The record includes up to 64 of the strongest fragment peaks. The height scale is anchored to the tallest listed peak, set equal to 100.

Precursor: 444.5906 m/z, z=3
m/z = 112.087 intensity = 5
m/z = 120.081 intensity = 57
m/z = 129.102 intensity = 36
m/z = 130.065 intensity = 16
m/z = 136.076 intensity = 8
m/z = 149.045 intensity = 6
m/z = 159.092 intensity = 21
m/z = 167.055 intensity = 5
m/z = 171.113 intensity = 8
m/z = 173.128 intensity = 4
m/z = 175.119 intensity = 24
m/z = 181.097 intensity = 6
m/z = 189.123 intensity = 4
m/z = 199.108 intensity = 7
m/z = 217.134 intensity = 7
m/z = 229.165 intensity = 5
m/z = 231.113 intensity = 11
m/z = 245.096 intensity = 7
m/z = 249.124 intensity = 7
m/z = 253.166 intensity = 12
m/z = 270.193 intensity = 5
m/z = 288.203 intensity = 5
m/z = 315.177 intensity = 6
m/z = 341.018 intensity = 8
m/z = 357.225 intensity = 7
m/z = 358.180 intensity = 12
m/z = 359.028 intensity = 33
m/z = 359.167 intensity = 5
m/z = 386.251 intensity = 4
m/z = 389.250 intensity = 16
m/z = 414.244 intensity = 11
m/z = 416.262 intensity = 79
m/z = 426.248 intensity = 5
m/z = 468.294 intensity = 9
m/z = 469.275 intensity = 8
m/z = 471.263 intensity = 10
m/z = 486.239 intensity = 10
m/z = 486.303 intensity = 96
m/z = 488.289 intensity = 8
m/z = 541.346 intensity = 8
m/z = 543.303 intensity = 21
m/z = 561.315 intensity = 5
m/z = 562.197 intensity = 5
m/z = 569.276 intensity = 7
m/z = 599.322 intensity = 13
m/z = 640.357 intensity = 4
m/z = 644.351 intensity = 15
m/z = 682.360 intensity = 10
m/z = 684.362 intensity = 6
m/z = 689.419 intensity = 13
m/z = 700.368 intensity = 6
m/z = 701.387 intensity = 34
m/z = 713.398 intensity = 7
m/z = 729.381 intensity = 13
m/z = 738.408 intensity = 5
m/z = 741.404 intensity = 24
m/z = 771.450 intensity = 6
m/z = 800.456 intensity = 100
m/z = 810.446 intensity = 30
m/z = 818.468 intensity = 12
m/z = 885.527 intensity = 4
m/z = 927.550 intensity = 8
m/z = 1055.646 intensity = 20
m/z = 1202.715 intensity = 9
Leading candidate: EFKRWVPTLR (high)
Elemental formula: C63H98N18O14
Calculated mass: 1330.7510 Da
Error: -0.8 ppm
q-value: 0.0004
Protein match: SWI/SNF-related matrix-associated actin-dependent regulator of chromatin subfamily A member 5 (SMARCA5, O60264)
Neutral mass: 1330.750 Da
Residues whose order the peaks leave open: W5-V6
Assignments: 175.119 y1; 288.203 y2; 389.250 y3; 486.303 y4; 771.450 y6; 927.550 y7; 1055.646 y8; 1202.715 y9; 561.315 b4; 270.193 y2-H2O; 468.294 y4-H2O; 469.275 y4-NH3; 543.303 b4-H2O; 729.381 b5-H2O; 249.124 a2; 112.087 immonium R-NH3; 120.081 immonium F; 159.092 immonium W

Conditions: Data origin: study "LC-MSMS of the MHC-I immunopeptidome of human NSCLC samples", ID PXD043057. The sample was obtained from Homo sapiens. Sample details: material: lung tumor tissue; clinical group: non-small cell lung carcinoma; extract: MHC class I immunoprecipitation (W6/32), eluted peptides. No digest: the peptides were measured without adding a protease. The mass spectrometer used for acquisition was orbitrap.